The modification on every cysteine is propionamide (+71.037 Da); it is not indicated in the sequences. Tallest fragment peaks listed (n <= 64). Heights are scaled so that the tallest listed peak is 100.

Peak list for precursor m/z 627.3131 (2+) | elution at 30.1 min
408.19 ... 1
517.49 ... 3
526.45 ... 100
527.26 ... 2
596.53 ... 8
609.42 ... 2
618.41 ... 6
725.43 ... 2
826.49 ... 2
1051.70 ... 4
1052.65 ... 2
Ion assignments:
mz,ion
408.19,y4
725.43,y7 +GFI
826.49,y8 +T
1051.70,y11 +PGA
526.45,y11 2+
517.49,y11-H2O 2+
618.41,parent-H2O 2+
1052.65,y11 M+1
Possible sequences:
  TTPGATGFIGM(ox)GK (0.90)
Error: -0.4 ppm; Share of listed intensity explained: 91%; Cleavages seen: 4 of 12; Precursor neutral mass: 1252.612 Da; Order not shown by the fragments: P3-A5, G7-I9, G10-K13

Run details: Enzyme: trypsin. Fragmentation was carried out by CID, with LTQ Orbitrap Velos as the instrument. Fragment tolerance: 0.5 m/z.